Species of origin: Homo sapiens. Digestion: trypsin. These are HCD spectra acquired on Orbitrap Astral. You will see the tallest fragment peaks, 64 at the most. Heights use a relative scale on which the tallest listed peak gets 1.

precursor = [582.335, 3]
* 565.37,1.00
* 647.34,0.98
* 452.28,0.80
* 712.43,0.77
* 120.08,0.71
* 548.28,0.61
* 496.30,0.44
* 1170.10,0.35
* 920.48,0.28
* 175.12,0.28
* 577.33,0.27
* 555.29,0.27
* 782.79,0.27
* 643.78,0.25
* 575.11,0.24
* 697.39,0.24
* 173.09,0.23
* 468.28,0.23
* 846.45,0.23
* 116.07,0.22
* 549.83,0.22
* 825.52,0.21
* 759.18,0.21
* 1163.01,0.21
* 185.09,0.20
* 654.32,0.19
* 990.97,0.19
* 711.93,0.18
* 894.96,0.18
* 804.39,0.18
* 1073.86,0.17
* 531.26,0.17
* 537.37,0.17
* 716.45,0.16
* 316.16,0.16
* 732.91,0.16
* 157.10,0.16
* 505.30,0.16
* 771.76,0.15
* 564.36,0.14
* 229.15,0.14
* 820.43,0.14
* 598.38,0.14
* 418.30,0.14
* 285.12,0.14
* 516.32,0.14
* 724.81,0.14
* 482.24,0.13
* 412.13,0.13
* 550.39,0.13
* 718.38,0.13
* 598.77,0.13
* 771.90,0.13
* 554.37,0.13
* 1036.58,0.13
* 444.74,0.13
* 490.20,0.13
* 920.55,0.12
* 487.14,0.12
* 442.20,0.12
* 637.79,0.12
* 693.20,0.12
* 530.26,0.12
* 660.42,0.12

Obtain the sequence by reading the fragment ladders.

The precursor's neutral mass is 1743.983 Da, given m/z 582.335 and charge 3+.

y series read C-terminus first; origin at water plus a proton (19.018):
y1 175.12: +156.10 = R
y ion 548.28: +373.16 = a stretch that the mass alone does not identify
y ion 647.34: +99.06 = V
y ion 718.38: +71.04 = A
y ion 920.48: +202.10 = perhaps T + T
Remainder from the last y ion to MH+: 824.51 = a stretch that the mass alone does not identify

For the b series, read from the N-terminus and start from a proton (1.007):
b1 452.28: +451.27 = F with the terminal +304.21
b2 565.37: +113.09 = L/I
b3 712.43: +147.06 = F
b4 825.52: +113.09 = L/I

What the steps support is (tmtpro)-FLFL[gap 202.10]AV[gap 373.16]R; they leave the rest open. L = Leu or Ile.

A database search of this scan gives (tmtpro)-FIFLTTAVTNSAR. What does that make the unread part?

TT accounts for the 202.10 gap (calc. 202.095).
TNSA accounts for the 373.16 gap (calc. 373.160).
Calculated mass 1743.984 Da; observed 1743.983 Da.

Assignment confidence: secure, 99%
Peak labels: 120.08: F immonium; 173.09: TA internal; 175.12: y1; 316.16: y3-NH3; 452.28: b1; 530.26: y5-H2O; 531.26: y5-NH3; 537.37: a2; 548.28: y5; 565.37: b2; 647.34: y6; 712.43: b3; 718.38: y7; 825.52: b4; 920.48: y9